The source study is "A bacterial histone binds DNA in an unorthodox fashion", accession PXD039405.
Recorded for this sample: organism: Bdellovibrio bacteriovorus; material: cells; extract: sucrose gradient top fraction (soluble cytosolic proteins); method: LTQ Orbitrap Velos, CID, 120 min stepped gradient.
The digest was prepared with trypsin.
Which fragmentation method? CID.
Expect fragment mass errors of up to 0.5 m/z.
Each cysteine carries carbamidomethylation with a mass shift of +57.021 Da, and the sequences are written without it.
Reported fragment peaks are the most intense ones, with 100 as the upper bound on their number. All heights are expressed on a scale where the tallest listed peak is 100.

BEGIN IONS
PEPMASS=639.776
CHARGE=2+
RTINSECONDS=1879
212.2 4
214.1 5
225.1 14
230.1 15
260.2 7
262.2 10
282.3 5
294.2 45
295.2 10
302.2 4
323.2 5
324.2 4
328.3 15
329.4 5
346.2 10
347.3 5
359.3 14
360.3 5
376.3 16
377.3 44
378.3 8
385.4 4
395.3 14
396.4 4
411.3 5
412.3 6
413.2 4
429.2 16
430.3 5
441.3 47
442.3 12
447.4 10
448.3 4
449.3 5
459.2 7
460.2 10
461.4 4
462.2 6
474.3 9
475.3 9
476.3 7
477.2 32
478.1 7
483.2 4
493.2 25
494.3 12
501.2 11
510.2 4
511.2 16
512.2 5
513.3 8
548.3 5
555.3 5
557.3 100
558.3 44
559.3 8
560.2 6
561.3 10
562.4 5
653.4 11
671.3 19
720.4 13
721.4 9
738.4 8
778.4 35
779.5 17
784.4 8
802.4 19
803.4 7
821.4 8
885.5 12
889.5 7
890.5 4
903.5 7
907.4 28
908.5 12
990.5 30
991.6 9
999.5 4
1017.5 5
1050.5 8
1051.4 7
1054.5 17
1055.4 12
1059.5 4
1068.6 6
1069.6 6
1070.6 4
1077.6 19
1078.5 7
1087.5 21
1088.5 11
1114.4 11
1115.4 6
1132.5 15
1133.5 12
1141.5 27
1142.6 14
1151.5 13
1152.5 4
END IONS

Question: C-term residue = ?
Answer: Residue: lysine (K).

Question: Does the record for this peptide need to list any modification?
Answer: Yes. Mods: oxidation on M3.

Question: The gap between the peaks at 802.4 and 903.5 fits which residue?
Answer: The spacing comes out at 101.1. That corresponds to threonine (T), residue mass 101.0.

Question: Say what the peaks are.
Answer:
| m/z | ion |
|---|---|
| 262.2 | y2+ |
| 376.3 | y3+ |
| 477.2 | y4+ |
| 721.4 | y6+ |
| 778.4 | y7+ |
| 907.4 | y8+ |
| 1054.5 | y9+ |
| 1141.5 | y10+ |
| 225.1 | b2+ |
| 501.2 | b4+ |
| 671.3 | b6+ |
| 802.4 | b7+ |
| 903.5 | b8+ |
| 1017.5 | b9+ |
| 1132.5 | b10+ |
| 459.2 | y4-H2O+ |
| 460.2 | y4-NH3+ |
| 889.5 | y8-H2O+ |
| 483.2 | b4-H2O+ |
| 653.4 | b6-H2O+ |
| 784.4 | b7-H2O+ |
| 885.5 | b8-H2O+ |
| 999.5 | b9-H2O+ |
| 1114.4 | b10-H2O+ |
| 461.4 | y4-NH3+ 13C |
| 478.1 | y4+ 13C |
| 779.5 | y7+ 13C |
| 803.4 | b7+ 13C |
| 908.5 | y8+ 13C |
| 1055.4 | y9+ 13C |
| 1133.5 | b10+ 13C |
| 1142.6 | y10+ 13C |

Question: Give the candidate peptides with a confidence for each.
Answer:
  HSM[Oxidation]EGIMTNDK (very strong, 99%)

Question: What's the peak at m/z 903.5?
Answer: m/z 903.5: b8+, the first 8 residues (HSMEGIMT), charge 1+.

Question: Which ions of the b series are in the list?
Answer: b2, b4, b6, b7, b8, b9 and b10.

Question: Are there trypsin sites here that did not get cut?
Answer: None present.